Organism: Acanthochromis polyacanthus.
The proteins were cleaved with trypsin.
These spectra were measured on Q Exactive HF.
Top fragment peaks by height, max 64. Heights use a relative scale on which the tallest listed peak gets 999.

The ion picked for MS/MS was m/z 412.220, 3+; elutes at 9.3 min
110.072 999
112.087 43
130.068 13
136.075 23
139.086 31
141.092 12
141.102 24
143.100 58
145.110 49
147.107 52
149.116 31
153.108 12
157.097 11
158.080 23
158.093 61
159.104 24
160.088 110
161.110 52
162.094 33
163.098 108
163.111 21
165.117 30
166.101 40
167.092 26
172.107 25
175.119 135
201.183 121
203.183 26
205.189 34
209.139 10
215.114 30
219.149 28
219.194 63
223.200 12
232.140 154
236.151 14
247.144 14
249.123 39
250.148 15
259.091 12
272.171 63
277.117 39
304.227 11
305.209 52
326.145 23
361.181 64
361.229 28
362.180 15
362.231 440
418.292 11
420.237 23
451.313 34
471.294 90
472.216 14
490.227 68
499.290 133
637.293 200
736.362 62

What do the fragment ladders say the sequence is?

The precursor ion (m/z 412.220, charge 3+) has a neutral mass of 1233.638 Da.

y ions in order from the C-terminus, measured from water plus a proton (19.018):
y1 175.119: +156.101 = R
y2 232.140: +57.021 = G
y3 361.181: +129.041 = E
y4 490.227: +129.046 = E
y5 637.293: +147.066 = F
y6 736.362: +99.069 = V
Remainder from the last y ion to MH+: 498.28 = maybe G + H, after taking off the terminal +304.21; order not shown

b series from the N-terminal end, starting value H+ (1.007):
b1 362.231: +361.224 = G with the terminal +304.21
b2 499.290: +137.059 = H

Sequence matched: [iTRAQ8plex]-GHVFEEGR (theoretical mass 1233.641 Da).

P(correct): 0.99
Assignments: 110.07 = imm(H), 112.09 = imm(R-NH3), 158.09 = y1-NH3, 175.12 = y1, 215.11 = y2-NH3, 219.15 = internal VF-CO, 232.14 = y2, 247.14 = internal VF, 249.12 = internal FE-CO, 250.15 = b2²⁺, 259.09 = internal EE, 277.12 = internal FE, 305.21 = cleaved tag, 361.18 = y3, 362.23 = b1, 471.29 = a2, 472.22 = y4-H2O, 490.23 = y4, 499.29 = b2, 637.29 = y5, 736.36 = y6